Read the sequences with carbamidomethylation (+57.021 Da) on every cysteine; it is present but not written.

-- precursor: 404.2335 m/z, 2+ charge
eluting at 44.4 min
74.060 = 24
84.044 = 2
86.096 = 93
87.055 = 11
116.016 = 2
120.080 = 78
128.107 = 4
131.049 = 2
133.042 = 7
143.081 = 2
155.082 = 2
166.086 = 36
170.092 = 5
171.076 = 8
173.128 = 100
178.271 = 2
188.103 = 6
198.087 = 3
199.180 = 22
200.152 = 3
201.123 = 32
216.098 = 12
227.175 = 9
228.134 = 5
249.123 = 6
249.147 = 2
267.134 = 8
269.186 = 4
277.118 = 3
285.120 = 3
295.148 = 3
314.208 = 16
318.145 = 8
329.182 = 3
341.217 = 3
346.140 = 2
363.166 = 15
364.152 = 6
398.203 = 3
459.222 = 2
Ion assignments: 166.086 y1 +F | 267.134 y2 +T | 201.123 b2 +SL | 314.208 b3 +I | 249.123 y2-18 | 363.166 y3-18 | 364.152 y3-17 | 173.128 a2 | 188.103 int NT-28 | 198.087 int NT-18 | 199.180 int LI-28 | 216.098 int NT | 227.175 int LI | 228.134 int IN | 329.182 int INT | 341.217 int IIN | 74.060 imm T | 86.096 imm L/I | 87.055 imm N | 120.080 imm F
Ranking: {"SLIINTF": "80%"}
Observed mass: 806.452 Da

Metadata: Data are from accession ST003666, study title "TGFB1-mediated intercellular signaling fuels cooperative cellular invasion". Sample from Homo sapiens. Sample conditions: material: conditioned medium; strain: follower subpopulation. Proteolysis: trypsin. Acquired on Thermo Orbitrap Fusion Lumos Tribrid with HCD.